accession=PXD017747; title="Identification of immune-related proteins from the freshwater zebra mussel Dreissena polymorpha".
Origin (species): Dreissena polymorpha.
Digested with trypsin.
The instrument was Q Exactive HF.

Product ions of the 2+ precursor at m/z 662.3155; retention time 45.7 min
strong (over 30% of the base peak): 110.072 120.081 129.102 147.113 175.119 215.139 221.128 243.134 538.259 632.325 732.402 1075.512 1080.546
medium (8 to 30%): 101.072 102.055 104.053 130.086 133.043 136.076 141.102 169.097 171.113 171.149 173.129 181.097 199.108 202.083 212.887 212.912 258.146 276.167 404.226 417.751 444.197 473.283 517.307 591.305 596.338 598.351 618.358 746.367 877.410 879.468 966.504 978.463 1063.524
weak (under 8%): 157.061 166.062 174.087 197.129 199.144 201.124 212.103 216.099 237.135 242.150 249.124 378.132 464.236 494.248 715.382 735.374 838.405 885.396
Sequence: TFPTMNPATSEK
P(correct): 99%
Next best: none found
PTMs: none
Elemental formula: C57H90N14O20S
Mass error: -0.9 ppm
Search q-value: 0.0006
Source protein: Omega-crystallin (DPMN_103498, A0A9D4K2E0)
Protein positions: 34-45
Peak annotations:
| m/z | ion |
|---|---|
| 102.055 | imm E |
| 104.053 | imm M |
| 120.081 | imm F |
| 129.102 | y(1)-H2O |
| 130.086 | y(1)-NH3 |
| 147.113 | y(1) |
| 221.128 | a(2) |
| 249.124 | b(2) |
| 258.146 | y(2)-H2O |
| 464.236 | y(4) |
| 538.259 | y(10) 2+ |
| 632.325 | y(6) |
| 746.367 | y(7) |
| 877.410 | y(8) |
| 978.463 | y(9) |
| 1075.512 | y(10) |
Likely co-fragmented peptide: LENSFNTLQTR (2+), giving y(1) 175.119, b(2) 243.134, y(2) 276.167, y(3) 404.226, y(4) 517.307, y(5) 618.358, y(6) 732.402, y(7) 879.468, y(8) 966.504, y(9) 1080.546